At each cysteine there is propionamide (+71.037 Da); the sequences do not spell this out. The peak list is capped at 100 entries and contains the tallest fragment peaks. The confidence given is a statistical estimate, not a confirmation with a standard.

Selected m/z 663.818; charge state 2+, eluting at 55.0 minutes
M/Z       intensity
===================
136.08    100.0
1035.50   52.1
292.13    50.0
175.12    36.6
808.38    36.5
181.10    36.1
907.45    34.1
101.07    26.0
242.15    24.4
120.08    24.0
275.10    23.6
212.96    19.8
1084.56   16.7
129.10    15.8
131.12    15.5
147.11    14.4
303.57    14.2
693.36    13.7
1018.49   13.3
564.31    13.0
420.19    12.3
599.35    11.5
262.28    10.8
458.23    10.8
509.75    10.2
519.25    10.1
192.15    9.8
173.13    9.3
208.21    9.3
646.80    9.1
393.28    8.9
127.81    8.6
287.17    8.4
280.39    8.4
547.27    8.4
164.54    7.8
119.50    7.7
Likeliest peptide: YQQVDEEFLR
Confidence: 99%
Other possibilities: none
Molecular formula: C59H87N15O20 | Explained intensity: 61% | Cleavages seen: 6 of 9 | From protein: Platelet-derived growth factor receptor beta (PDGFRB, F1N759) | Species: Bos taurus | Precursor neutral mass: 1325.621 Da
Peak identities:
175.12 y(1)
564.31 y(4)
693.36 y(5)
808.38 y(6)
907.45 y(7)
1035.50 y(8)
292.13 b(2)
420.19 b(3)
519.25 b(4)
1018.49 y(8)-NH3
509.75 y(8)-NH3++
275.10 b(2)-NH3
101.07 imm Q
120.08 imm F
136.08 imm Y

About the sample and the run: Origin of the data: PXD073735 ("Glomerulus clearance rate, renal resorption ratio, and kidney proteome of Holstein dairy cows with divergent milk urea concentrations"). Sample organism: Bos taurus. Conditions of this sample: strain: German Holstein; material: kidney cortex and medulla; medium: total mixed ration, 15% crude protein. Protein cleavage by trypsin. Instrument: Q Exactive HF.